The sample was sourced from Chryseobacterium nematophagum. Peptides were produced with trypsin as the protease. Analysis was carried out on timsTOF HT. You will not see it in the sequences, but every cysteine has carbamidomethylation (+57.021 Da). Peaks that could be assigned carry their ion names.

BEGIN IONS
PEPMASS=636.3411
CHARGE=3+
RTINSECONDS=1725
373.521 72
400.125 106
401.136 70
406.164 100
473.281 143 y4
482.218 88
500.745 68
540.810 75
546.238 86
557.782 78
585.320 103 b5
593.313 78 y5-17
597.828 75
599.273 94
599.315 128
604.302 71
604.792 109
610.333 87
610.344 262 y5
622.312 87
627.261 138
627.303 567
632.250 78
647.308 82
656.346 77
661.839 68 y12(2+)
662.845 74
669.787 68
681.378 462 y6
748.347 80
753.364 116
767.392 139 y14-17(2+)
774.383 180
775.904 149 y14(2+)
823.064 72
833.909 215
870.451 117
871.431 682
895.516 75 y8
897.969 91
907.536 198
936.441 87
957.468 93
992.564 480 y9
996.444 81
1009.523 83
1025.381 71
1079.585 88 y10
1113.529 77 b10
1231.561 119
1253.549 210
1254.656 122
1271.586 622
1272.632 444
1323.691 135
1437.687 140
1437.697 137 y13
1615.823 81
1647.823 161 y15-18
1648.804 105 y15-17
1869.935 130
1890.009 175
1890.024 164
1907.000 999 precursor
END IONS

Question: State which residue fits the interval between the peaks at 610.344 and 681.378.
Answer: The spacing comes out at 71.034. That corresponds to alanine (A), residue mass 71.037.

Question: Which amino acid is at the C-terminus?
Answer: Arginine, i.e. R.

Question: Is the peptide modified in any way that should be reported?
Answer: Modifications to report: none.

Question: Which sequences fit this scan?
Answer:
  IKDLDENSPTLAHNAIR (very strong, 99%)

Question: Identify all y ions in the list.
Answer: y4, y5, y6, y8, y9, y10, y12, y13 and y14.

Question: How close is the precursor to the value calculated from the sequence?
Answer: Expected m/z 636.3376; deviation +5.6 ppm.

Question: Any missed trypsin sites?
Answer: Missed sites: 1, after K2.